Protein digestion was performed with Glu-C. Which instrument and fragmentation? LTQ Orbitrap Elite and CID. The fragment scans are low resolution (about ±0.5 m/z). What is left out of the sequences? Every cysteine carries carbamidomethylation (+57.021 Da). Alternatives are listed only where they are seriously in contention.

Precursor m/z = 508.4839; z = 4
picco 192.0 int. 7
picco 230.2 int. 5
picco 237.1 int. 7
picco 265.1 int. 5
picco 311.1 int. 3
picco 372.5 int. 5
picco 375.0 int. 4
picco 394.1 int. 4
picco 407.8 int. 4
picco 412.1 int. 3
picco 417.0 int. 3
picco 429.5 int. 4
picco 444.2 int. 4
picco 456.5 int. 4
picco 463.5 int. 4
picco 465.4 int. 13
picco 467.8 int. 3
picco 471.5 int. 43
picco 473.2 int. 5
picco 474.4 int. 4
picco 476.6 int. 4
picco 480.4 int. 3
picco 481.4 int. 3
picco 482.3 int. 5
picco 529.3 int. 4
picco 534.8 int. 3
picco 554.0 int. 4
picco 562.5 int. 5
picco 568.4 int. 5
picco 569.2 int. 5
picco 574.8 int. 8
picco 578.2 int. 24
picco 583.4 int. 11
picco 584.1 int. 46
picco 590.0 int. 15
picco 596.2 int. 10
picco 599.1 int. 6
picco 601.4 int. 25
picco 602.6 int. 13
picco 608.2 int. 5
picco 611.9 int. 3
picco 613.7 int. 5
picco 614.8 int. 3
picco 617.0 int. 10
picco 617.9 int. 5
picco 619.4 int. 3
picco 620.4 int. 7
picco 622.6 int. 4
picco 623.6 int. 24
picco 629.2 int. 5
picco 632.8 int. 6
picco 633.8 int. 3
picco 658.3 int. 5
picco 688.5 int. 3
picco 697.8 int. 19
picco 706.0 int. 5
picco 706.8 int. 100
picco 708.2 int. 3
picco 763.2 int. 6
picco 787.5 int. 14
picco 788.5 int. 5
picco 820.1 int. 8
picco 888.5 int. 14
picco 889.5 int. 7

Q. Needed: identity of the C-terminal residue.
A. E, glutamate.

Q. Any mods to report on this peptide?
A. No, there is none to report.

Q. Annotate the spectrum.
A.
311.1 → y(2) +YE
412.1 → y(3) +T
529.3 → y(9)^2+
578.2 → y(10)^2+ +P
706.8 → y(12)^2+ +PC
471.5 → y(12)^3+
820.1 → y(14)^2+ +NI
590.0 → y(15)^3+ +Q
623.6 → y(16)^3+ +T
265.1 → b(2) +YT
620.4 → b(5) +QNI
601.4 → b(10)^2+

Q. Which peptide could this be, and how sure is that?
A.
1. YTQNIPCPRAGHSHTYE [almost certain]

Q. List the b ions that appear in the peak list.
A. b2, b5 and b10.

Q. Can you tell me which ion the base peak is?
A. m/z 706.8: y(12)^2+, the last 12 residues (PCPRAGHSHTYE), charge 2+.

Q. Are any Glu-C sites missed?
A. None present.